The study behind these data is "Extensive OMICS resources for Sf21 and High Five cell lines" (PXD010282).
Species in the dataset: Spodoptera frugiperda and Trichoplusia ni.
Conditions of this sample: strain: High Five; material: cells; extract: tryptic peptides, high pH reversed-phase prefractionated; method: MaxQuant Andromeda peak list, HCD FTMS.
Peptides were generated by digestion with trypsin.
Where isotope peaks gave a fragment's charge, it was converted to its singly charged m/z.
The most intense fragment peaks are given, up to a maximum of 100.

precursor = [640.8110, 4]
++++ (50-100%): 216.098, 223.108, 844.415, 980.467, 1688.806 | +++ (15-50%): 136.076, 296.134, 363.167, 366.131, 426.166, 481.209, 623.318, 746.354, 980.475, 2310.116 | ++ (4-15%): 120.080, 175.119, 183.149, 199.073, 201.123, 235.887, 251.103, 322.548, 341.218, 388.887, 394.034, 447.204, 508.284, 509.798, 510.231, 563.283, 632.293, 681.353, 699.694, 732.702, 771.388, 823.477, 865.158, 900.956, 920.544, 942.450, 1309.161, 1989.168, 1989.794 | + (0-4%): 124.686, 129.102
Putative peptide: SYDVGTHIPDDLGPLPHGWEQAR (prob. 90%)
Calculated mass: 2559.2142 Da
Mass error: +0.3 ppm
Intensity explained: 46%
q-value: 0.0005
Peaks accounted for: Imm-Y = 136.076, y1 = 175.119, a2 = 223.108, b2 = 251.103, internal GTH = 296.134, b3 = 366.131, y15^3 = 563.283, y6 = 746.354, y15^2 = 844.415, y16^2 = 900.956, y8 = 980.467, y21 = 2310.116